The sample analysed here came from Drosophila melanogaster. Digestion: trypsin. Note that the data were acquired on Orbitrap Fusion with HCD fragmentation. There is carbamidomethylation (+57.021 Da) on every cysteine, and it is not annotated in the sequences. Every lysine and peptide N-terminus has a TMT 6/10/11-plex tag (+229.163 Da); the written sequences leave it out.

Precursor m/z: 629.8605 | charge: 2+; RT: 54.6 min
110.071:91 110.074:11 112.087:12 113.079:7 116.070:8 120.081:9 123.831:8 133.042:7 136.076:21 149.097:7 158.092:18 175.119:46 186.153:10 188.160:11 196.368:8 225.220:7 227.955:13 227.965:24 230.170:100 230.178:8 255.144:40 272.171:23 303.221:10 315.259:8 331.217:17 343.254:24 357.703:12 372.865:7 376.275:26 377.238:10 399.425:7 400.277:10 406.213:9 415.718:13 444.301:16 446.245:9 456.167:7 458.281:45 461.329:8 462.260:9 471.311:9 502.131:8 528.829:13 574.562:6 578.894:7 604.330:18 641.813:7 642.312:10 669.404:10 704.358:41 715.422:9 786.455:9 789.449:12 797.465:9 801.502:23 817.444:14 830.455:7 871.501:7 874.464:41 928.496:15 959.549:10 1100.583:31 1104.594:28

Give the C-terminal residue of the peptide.
Arginine, symbol R.

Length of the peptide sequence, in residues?
The peptide has 10 residues.

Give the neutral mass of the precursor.
Multiplying (m/z − 1.00728) by 2 gives a neutral mass of 1257.706 Da.

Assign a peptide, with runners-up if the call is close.
TMQGGIGIPR, near certain, 99%

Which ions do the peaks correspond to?
230.170 (cleaved tag) | 175.119 (y1) | 874.464 (b7) | 704.358 (b5) | 255.144 (y2-NH3) | 272.171 (y2) | 158.092 (y1-NH3) | 331.217 (b1) | 928.496 (y9) | 817.444 (b6) | 112.087 (immonium R-NH3) | 789.449 (a6) | 669.404 (y7) | 303.221 (a1) | 462.260 (b2) | 797.465 (y8)